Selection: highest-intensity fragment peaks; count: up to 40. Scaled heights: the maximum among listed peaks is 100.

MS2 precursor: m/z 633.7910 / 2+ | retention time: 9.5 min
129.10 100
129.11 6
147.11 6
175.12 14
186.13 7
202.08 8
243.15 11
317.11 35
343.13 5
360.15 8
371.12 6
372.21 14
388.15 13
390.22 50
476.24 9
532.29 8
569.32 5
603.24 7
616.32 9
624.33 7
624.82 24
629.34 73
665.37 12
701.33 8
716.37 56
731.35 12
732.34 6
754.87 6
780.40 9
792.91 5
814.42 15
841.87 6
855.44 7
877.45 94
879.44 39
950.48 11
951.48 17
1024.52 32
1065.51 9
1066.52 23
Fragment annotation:
629.34 y7
716.37 y8
879.44 y9
317.11 b3
175.12 y1
388.15 b4
950.48 y10
1065.51 y11
532.29 y6
202.08 b2
129.11 imm. R
371.12 b4-NH3
Rank 1: SNDAYSPGGVSGR, very strong
PTMs: none; Molecular formula: C51H79N17O21; Monoisotopic mass: 1265.5636 Da; Error: +3.0 ppm; Matched intensity: 35%; Backbone bonds with an ion: 7 of 12; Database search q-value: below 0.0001; From protein: UPF0313 protein CPE1196 (DEACI_0377, A0A8S0WH78); Precursor neutral mass: 1265.567 Da; Stretches of unproven order: S1-N2, G8-G12

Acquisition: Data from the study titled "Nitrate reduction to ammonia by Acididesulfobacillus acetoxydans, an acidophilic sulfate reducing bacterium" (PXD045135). The biological source of the sample is Acididesulfobacillus acetoxydans. The sample: strain: DSM 29876; material: cells; medium: anoxic basal medium with glycerol and yeast extract; time: mid-exponential phase; treatment: sulfate as electron acceptor (20 mM sulfate). The protease here was trypsin. Acquisition: HCD on Orbitrap Exploris 480.